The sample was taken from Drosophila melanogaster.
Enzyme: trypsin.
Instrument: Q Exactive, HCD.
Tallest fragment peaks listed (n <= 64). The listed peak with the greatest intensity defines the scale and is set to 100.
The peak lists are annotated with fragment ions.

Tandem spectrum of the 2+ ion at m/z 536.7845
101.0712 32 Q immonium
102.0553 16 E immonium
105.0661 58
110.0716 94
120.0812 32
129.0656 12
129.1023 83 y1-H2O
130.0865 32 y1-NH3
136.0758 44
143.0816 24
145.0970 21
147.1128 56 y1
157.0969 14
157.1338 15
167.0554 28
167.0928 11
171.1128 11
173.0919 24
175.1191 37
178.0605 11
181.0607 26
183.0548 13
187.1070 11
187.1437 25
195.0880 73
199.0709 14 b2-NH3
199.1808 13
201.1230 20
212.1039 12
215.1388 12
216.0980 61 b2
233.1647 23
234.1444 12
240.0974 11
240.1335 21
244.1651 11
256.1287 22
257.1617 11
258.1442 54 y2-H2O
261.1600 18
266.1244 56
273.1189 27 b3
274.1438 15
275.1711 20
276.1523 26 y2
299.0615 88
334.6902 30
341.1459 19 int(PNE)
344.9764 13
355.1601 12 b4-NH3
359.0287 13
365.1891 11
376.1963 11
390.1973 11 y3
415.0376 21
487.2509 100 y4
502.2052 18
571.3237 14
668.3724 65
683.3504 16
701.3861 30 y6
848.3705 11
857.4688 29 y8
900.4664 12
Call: SQGVTLPNEK - almost certain
Modifications: none | Chemical formula: C45H77N13O17 | Calculated monoisotopic mass: 1071.5560 Da | Matched intensity: 34% | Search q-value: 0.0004 | Source protein: Survival of motor neuron-related-splicing factor 30 (Tdrd3, Q9VUH8) | Position in protein: 673-682 | Protein's organism: Drosophila melanogaster | Neutral mass: 1071.554 Da